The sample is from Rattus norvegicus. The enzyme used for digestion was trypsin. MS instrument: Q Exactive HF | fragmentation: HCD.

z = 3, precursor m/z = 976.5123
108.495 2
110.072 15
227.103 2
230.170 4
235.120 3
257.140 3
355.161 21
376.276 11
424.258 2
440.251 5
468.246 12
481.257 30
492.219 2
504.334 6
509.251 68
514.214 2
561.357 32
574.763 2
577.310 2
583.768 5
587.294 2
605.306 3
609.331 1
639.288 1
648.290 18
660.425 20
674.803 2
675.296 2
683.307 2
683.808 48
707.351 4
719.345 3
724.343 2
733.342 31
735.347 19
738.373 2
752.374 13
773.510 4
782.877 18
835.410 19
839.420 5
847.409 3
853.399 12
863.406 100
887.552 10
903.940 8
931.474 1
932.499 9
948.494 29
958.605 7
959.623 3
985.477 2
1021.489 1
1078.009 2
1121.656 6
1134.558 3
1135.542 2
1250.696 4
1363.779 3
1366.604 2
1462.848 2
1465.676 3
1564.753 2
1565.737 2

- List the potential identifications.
  [+229.1629]-NHQEDPSEEAVVLEYANLVGQK[+229.1629]
ID confidence: 99%

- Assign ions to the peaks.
  b10++ = 683.81 | y3 = 561.36 | b11++ = 733.34 | y4 = 660.43 | b12++ = 782.88 | b9++ = 648.29 | Imm-H = 110.07 | b5 = 853.40 | y1 = 376.28 | y6 = 887.55 | b14++ = 903.94 | y2 = 504.33 | y8 = 1121.66 | b13++ = 839.42 | b8++ = 583.77 | y5 = 773.51 | y9 = 1250.70 | tag ion = 230.17 | y10 = 1363.78 | b11 = 1465.68 | b18++ = 1134.56 | b4 = 738.37 | b10-H2O++ = 674.80 | b12 = 1564.75 | b15++ = 985.48 | int. PSEEA = 514.21 | b10-NH3++ = 675.30 | b10 = 1366.60 | y11 = 1462.85 | b8-H2O++ = 574.76 | b17++ = 1078.01 | b11-H2O++ = 724.34 | b9-H2O++ = 639.29 | b3 = 609.33